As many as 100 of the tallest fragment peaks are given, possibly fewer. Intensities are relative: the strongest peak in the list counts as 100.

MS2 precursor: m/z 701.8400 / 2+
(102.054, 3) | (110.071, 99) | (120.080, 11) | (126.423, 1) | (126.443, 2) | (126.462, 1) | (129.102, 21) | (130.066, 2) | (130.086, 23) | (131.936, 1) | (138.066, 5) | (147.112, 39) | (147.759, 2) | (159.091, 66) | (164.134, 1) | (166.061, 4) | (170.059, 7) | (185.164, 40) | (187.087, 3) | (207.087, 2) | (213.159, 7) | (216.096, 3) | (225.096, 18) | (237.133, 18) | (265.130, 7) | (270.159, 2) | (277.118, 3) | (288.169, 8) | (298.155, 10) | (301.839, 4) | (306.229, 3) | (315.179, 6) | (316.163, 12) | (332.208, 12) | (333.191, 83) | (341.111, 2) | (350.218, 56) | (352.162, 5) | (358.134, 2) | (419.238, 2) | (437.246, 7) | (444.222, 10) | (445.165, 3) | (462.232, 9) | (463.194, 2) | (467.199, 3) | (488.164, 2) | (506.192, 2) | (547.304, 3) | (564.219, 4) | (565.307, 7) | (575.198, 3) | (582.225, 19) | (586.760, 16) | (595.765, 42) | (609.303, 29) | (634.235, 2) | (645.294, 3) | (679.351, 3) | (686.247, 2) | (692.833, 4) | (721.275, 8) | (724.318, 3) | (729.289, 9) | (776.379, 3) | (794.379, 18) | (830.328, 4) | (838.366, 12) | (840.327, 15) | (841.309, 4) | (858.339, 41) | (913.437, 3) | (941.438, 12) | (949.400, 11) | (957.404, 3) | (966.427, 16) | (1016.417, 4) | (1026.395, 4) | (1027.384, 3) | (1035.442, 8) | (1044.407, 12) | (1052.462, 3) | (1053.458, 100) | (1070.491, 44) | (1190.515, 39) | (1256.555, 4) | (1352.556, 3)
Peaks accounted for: 1053.458 [y8], 110.071 [immonium H], 333.191 [y2], 159.091 [immonium W], 350.218 [b3], 1070.491 [b9], 595.765 [y9(2+)], 185.164 [a2], 147.112 [y1], 1190.515 [y9], 609.303 [y4], 130.086 [y1-17], 129.102 [y1-18], 225.096 [HS internal], 794.379 [b7], 237.133 [VH internal], 586.760 [y9-18(2+)], 966.427 [y7], 941.438 [b8], 838.366 [y6], 332.208 [b3-18], 316.163 [y2-17], 120.080 [immonium F], 949.400 [y7-17], 444.222 [y3-18], 462.232 [y3], 1035.442 [y8-18], 565.307 [b5], 437.246 [b4], 213.159 [b2], 315.179 [y2-18], 692.833 [prec-18(2+)], 1256.555 [b10], 645.294 [y10(2+)], 102.054 [immonium E], 445.165 [SQND internal], 547.304 [b5-18], 467.199 [HSQN internal], 679.351 [b6], 1052.462 [b9-18], 216.096 [SQ internal], 724.318 [y5], 277.118 [FE internal], 776.379 [b7-18], 419.238 [b4-18], 207.087 [HS-18 internal], 463.194 [FEW internal], 358.134 [QND internal]
Likeliest peptide: IVHSQNDFEWK
Probability: 0.99
Precursor error: -1.6 ppm; Backbone bonds with an ion: 10 of 10; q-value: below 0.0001; Protein match: Cupin type-2 domain-containing protein (SMACR_03348, A0A8S8ZK08); Residues: 33-43; Species: Sordaria macrospora; Observed mass: 1401.665 Da

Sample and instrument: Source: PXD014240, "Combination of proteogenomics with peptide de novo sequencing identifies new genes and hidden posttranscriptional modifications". Sample source (organism): Sordaria macrospora. Recorded for this sample: strain: R19027 (wild type); genotype: wild type; genome: PRJNA391581; material: mycelium; time: 7 days; medium: BMM liquid medium; method: trypsin digestion, pH 8. The sample was digested using trypsin.